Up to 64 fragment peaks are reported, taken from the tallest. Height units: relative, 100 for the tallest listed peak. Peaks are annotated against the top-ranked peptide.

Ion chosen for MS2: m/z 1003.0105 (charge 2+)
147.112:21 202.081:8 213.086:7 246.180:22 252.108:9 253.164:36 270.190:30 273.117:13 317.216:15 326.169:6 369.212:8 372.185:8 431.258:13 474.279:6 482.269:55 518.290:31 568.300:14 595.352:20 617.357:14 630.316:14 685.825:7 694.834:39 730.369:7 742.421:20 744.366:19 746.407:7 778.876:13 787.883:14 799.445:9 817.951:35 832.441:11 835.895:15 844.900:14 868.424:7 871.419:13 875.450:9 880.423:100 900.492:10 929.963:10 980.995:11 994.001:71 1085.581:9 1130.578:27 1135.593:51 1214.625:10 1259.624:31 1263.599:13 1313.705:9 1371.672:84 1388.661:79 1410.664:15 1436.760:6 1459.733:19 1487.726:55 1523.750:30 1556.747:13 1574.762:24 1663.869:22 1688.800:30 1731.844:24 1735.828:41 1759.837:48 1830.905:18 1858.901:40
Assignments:
* 147.11 = y1
* 202.08 = internal SN
* 213.09 = internal PD
* 246.18 = y2
* 253.16 = b2-NH3
* 270.19 = b2
* 273.12 = internal SNA
* 317.22 = y3
* 326.17 = internal PDI
* 372.19 = internal VSNA
* 431.26 = y4
* 482.27 = b4
* 518.29 = y5
* 595.35 = b5
* 617.36 = y6
* 630.32 = b11^2
* 685.83 = b12-H2O^2
* 694.83 = b12^2
* 742.42 = b6
* 744.37 = b13^2
* 778.88 = b14-H2O^2
* 787.88 = b14^2
* 799.45 = b7
* 835.90 = b15-H2O^2
* 844.90 = b15^2
* 868.42 = y16^2
* 871.42 = b16-H2O^2
* 875.45 = y8
* 880.42 = b16^2
* 900.49 = b8
* 929.96 = b17^2
* 994.00 = parent-H2O^2
* 1130.58 = b10
* 1259.62 = b11
* 1263.60 = y12
* 1388.66 = b12
* 1410.66 = y13
* 1459.73 = a13
* 1487.73 = b13
* 1523.75 = y14
* 1556.75 = b14-H2O
* 1574.76 = b14
* 1688.80 = b15
* 1731.84 = a16
* 1735.83 = y16
* 1759.84 = b16
* 1830.91 = a17
* 1858.90 = b17
Call: LRPDIFGTTEEEVSNAVK (confidence 99%)
Modifications: none; Chemical formula: C87H141N23O31; Calculated monoisotopic mass: 2004.0164 Da; Precursor mass error: -5.0 ppm; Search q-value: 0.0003; Precursor neutral mass: 2004.006 Da

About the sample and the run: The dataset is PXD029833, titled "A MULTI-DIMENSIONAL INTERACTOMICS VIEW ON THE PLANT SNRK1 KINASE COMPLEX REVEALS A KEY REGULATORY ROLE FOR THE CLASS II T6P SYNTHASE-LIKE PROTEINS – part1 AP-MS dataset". Organism of origin: Arabidopsis thaliana. The study maps the protein interaction landscape of the plant SnRK1 kinase complex in Arabidopsis. This part holds affinity purification–mass spectrometry runs of GSrhino-tagged SnRK1 subunits and interactors, expressed in cell cultures or seedlings, with some experiments using DSP cross-linking or digitonin. Proteolysis: trypsin.